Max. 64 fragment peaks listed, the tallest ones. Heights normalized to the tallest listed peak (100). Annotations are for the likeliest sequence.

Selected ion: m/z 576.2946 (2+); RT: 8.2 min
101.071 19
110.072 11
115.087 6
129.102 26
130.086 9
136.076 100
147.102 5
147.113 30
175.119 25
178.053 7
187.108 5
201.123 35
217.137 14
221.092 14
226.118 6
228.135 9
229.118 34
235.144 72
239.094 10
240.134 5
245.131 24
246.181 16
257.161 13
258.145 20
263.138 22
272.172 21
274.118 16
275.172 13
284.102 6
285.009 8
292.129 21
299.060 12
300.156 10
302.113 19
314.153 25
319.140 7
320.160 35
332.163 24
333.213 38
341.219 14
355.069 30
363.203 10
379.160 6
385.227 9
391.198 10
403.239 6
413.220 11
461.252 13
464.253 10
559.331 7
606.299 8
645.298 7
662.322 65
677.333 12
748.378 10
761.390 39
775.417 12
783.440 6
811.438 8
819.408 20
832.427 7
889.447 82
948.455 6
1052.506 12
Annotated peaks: 175.12: y(1) +R, 662.32: y(6), 761.39: y(7) +V, 832.43: y(8) +A, 889.45: y(9) +G, 1052.51: y(10) +Y, 263.14: b(2) +VY, 320.16: b(3) +G, 391.20: b(4) +A, 645.30: y(6)-NH3, 245.13: b(2)-H2O, 235.14: a(2), 363.20: a(4), 187.11: internal-VS, 221.09: internal-YG, 228.14: internal-GAV, 240.13: internal-AVS-H2O, 258.15: internal-AVS, 292.13: internal-YGA, 101.07: Imm-Q, 136.08: Imm-Y
Peptide: VYGAVSGNQTR [confident, 99%]
Chemical formula: C48H78N16O17; Monoisotopic mass: 1150.5731 Da; Error: +1.4 ppm; Share of listed intensity explained: 50%; Bond coverage: 6 of 10; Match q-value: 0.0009; Protein match: Uncharacterized protein (CHLRE_09g390949v5, A8J199); Position in protein: 2-12; Precursor neutral mass: 1150.575 Da

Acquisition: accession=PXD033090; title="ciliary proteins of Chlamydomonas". The sample derives from Chlamydomonas reinhardtii. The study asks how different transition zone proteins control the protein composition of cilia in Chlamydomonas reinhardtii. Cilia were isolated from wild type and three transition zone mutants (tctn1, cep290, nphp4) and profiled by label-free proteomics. Experimental condition: strain: 21gr (CC-1690, mt+); genotype: wild type; material: cilia. Protease for the digest: trypsin. Peptides were fragmented with HCD and the spectra were recorded on Q Exactive HF.